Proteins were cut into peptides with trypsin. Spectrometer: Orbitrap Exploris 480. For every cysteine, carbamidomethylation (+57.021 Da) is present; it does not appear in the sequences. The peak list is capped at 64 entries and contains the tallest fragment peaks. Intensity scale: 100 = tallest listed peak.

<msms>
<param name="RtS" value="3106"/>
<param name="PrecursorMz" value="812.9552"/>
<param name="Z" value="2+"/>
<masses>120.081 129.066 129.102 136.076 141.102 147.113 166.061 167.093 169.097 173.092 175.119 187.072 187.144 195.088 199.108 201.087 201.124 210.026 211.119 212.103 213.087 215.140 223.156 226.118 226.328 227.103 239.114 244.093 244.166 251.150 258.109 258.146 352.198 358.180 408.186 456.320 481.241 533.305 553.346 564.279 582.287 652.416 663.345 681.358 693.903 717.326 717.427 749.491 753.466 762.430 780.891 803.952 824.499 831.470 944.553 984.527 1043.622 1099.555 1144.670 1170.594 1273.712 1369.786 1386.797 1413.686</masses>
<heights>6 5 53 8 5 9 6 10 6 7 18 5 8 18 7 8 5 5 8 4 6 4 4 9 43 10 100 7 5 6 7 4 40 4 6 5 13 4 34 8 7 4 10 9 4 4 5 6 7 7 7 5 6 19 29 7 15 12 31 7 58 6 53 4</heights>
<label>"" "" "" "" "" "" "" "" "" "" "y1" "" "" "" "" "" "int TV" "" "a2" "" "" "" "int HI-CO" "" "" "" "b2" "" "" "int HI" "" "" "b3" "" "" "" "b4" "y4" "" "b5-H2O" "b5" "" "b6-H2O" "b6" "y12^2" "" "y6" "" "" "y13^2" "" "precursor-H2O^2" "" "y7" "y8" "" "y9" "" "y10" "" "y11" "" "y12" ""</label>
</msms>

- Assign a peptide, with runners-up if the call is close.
  THIETVINALKTER
Est. probability: 99%

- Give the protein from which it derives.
  AP-2 complex subunit alpha-2 (Ap2a2, P18484), residues 367 to 380.

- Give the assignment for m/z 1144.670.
  The ion at m/z 1144.670 is y10, corresponding to the last 10 residues (TVINALKTER), charge 1+.